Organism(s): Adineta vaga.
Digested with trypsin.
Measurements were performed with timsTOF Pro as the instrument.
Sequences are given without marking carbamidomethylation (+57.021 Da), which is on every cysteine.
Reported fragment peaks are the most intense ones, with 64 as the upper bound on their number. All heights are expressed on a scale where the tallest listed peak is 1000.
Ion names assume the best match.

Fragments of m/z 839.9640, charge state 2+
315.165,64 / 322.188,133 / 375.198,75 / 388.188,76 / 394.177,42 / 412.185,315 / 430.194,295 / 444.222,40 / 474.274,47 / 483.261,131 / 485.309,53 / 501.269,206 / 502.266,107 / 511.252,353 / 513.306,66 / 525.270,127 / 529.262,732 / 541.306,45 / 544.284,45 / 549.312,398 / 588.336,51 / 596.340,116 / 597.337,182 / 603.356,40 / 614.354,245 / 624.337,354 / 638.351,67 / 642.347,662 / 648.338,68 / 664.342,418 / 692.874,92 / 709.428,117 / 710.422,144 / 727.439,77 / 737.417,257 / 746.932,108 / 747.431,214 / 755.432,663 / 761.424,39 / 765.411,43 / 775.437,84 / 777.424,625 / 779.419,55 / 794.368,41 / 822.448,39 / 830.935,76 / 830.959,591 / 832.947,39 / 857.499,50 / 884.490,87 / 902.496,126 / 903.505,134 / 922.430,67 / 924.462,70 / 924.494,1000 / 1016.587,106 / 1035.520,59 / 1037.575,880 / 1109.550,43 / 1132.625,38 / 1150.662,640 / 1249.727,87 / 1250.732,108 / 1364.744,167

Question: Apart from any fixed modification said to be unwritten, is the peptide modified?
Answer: No reportable modification.

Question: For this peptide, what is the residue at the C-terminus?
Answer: Arginine, written R.

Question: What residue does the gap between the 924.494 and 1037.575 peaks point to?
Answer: Between the peaks lies a gap of 113.081, matching leucine or isoleucine (L/I), for which the residue mass is 113.084.

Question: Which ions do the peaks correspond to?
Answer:
- 322.188: y2
- 549.312: y4
- 664.342: y5
- 777.424: y6
- 924.494: y7
- 1037.575: y8
- 1150.662: y9
- 1249.727: y10
- 1364.744: y11
- 746.932: y12++
- 775.437: y13++
- 315.165: b3
- 430.194: b4
- 529.262: b5
- 642.347: b6
- 755.432: b7
- 902.496: b8
- 412.185: b4-H2O
- 511.252: b5-H2O
- 624.337: b6-H2O
- 737.417: b7-H2O
- 884.490: b8-H2O
- 501.269: a5
- 614.354: a6
- 727.439: a7
- 830.959: parent-H2O++
- 903.505: b8 iso1
- 1250.732: y10 iso1

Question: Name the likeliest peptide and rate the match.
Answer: EGKDVLLFIDNIFR, almost certain

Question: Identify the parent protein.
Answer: ATP synthase subunit beta (EDS130_LOCUS9591, A0A813ZAF3, Adineta ricciae), residues 314 to 327 (other genes whose proteins hold it: 8).

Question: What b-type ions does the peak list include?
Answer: b3, b4, b5, b6, b7 and b8.